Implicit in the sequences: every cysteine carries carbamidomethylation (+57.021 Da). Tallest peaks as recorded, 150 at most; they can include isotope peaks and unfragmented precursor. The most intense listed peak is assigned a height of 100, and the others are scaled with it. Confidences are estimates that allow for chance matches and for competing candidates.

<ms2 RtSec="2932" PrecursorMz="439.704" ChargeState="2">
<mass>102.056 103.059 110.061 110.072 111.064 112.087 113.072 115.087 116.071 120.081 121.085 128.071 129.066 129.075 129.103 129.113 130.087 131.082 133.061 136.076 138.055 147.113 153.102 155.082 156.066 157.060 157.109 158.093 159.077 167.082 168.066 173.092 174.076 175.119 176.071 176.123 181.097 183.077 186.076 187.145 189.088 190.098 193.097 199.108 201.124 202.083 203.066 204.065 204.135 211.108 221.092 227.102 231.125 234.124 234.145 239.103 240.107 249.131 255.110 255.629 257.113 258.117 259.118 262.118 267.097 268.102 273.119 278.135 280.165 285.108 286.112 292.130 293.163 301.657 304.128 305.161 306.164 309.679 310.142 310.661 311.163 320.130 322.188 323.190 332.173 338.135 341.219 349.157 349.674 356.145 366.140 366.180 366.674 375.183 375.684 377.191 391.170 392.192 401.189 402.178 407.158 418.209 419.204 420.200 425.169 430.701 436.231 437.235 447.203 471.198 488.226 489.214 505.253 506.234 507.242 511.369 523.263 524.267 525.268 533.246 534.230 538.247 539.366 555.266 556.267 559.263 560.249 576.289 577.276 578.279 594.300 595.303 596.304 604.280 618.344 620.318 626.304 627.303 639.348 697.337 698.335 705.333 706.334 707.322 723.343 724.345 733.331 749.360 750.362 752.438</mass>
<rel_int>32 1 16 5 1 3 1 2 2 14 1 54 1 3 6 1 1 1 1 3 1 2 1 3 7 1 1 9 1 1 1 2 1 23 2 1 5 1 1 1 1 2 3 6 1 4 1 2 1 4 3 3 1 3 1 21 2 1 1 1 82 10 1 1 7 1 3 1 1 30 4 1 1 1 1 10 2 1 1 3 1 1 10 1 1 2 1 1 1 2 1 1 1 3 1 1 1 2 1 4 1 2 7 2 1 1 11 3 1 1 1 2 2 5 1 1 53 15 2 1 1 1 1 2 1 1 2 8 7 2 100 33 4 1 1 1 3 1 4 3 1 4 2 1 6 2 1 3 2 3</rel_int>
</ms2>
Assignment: (+26.02)-EEASNFR - 90%
Explained intensity: 76%
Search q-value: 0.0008
From protein: Proteasome subunit alpha type-3 (PSMA3, P25788)
Protein's organism: Homo sapiens
Peaks accounted for:
594.30 → y5
257.11 → a2
128.07 → a1
523.26 → y4
595.30 → y5 13C
102.06 → E immonium
285.11 → b2
175.12 → y1
524.27 → y4 13C
120.08 → F immonium
436.23 → y3
322.19 → y2
305.16 → y2-NH3
258.12 → a2 13C
158.09 → y1-NH3
576.29 → y5-H2O
156.07 → b1
267.10 → b2-H2O
577.28 → y5-NH3
419.20 → y3-NH3
723.34 → y6
506.23 → y4-NH3
596.30 → y5 13C2
202.08 → SN internal
705.33 → y6-H2O
286.11 → b2 13C
273.12 → ASN internal
129.08 → a1 13C
437.24 → y3 13C
234.12 → NF-CO internal
112.09 → R-NH3 immonium
356.15 → b3
724.35 → y6 13C
706.33 → y6-H2O 13C
338.14 → b3-H2O
505.25 → y4-H2O
306.16 → y2-NH3 13C
578.28 → y5-NH3 13C
525.27 → y4 13C2
159.08 → AS internal
323.19 → y2 13C
157.11 → y1-H2O
262.12 → NF internal
507.24 → y4-NH3 13C
131.08 → AS-CO internal
255.11 → ASN-H2O internal
103.06 → E immonium 13C
268.10 → b2-H2O 13C
121.09 → F immonium 13C
425.17 → b4-H2O
176.12 → y1 13C
129.11 → R immonium
259.12 → a2 13C2
430.70 → parent-H2O 2+

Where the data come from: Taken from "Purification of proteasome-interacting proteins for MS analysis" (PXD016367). Source species: Homo sapiens. The sample: strain: HCT116; material: cells; genotype: PSMD6-EGFP-3xFLAG knock-in (homozygous); treatment: formaldehyde cross-linking 0.2%; extract: anti-FLAG pull-down, FLAG peptide elution. Protease: trypsin. Instrument: Q Exactive, HCD.